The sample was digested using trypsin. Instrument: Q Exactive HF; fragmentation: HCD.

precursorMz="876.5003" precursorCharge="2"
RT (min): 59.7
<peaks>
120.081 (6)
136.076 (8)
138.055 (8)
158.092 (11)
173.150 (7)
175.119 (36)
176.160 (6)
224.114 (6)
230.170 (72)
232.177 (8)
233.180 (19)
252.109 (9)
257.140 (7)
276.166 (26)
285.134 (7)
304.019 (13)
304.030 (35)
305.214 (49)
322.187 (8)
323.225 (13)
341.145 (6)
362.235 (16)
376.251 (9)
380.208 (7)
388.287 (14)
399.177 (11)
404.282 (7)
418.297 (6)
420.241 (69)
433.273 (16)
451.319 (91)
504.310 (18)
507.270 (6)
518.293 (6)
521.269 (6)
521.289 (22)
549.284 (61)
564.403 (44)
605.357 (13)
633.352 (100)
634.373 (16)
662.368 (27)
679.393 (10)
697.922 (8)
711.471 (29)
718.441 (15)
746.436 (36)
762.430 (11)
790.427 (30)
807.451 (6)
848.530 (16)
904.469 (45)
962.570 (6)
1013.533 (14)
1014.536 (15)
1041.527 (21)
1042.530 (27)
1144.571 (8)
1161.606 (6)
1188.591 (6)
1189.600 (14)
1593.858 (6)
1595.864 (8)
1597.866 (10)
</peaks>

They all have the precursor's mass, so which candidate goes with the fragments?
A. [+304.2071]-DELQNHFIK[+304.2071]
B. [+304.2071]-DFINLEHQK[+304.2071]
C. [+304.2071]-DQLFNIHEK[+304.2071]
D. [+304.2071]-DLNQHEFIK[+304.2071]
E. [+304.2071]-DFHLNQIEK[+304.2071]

Choose A, [+304.2071]-DELQNHFIK[+304.2071].

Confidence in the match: very high
Fragment annotation: [(120.08, "F immonium"), (305.21, "whole tag"), (399.18, "NHF internal"), (420.24, "b1"), (451.32, "y1"), (521.27, "b6 2+"), (521.29, "a2"), (549.28, "b2"), (564.40, "y2"), (634.37, "a3"), (662.37, "b3"), (711.47, "y3"), (762.43, "a4"), (790.43, "b4"), (848.53, "y4"), (904.47, "b5"), (962.57, "y5"), (1013.53, "a6"), (1014.54, "a6 iso1"), (1041.53, "b6"), (1042.53, "b6 iso1"), (1188.59, "b7")]